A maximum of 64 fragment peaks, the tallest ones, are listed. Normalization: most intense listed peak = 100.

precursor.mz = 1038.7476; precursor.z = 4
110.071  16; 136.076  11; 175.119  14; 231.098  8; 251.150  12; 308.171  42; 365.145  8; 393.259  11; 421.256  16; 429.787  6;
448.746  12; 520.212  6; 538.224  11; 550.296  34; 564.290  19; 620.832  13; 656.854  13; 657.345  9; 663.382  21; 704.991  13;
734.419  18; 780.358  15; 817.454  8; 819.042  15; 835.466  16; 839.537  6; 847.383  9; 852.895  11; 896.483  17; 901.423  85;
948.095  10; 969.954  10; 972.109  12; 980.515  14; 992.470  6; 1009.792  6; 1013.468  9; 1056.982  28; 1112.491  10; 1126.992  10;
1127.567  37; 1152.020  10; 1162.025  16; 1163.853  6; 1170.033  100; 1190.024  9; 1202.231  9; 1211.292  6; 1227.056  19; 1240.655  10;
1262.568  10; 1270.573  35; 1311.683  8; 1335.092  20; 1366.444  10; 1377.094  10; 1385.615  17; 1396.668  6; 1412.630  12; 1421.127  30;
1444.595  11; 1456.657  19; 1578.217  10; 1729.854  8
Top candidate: VAHLELATYELAATESNPESSHPGYEAAMADRPQPGWR
Confidence: 99%
Theoretical neutral mass: 4150.9443 Da
Precursor mass error: +4.1 ppm
Protein match: FMR1 neighbor protein (FMR1NB, Q8N0W7)
Protein positions: 21-58
Protein's organism: Homo sapiens
Observed mass: 4150.961 Da
Stretches of unproven order: V1-H3, Y9-E10, P18-E19, G24-D31, R32-W37
Fragment matches:
110.071 → H immonium
136.076 → Y immonium
175.119 → y1
231.098 → internal TE
251.150 → internal HL
308.171 → b3
393.259 → a4
421.256 → b4
448.746 → y7 2+
538.224 → internal PESSH
550.296 → b5
564.290 → b10 2+
620.832 → b11 2+
663.382 → b6
704.991 → y19 3+
734.419 → b7
780.358 → y21 3+
817.454 → b8-H2O
835.466 → b8
847.383 → y23 3+
852.895 → y15 2+
896.483 → y7
901.423 → y16 2+
969.954 → y17 2+
980.515 → b9-H2O
1013.468 → y18 2+
1056.982 → y19 2+
1112.491 → y20-H2O 2+
1127.567 → b10
1163.853 → y32 3+
1170.033 → y21 2+
1227.056 → y22 2+
1240.655 → b11
1270.573 → y23 2+
1311.683 → b12
1335.092 → y24 2+
1377.094 → y25-NH3 2+
1385.615 → y25 2+
1412.630 → y26-NH3 2+
1421.127 → y26 2+
1456.657 → y27 2+

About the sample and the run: The sample was sourced from Homo sapiens. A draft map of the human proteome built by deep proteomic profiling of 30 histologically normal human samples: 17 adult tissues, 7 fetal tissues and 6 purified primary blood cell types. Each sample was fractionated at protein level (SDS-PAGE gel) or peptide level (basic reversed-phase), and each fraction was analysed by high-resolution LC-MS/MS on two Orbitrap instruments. Experimental condition: clinical group: histologically normal; time: adult; material: ovary; extract: SDS-PAGE gel protein fractionation; method: gel fractionation, LTQ Orbitrap Elite; fraction: 24. The proteins were cleaved with trypsin. Ions fragmented via HCD.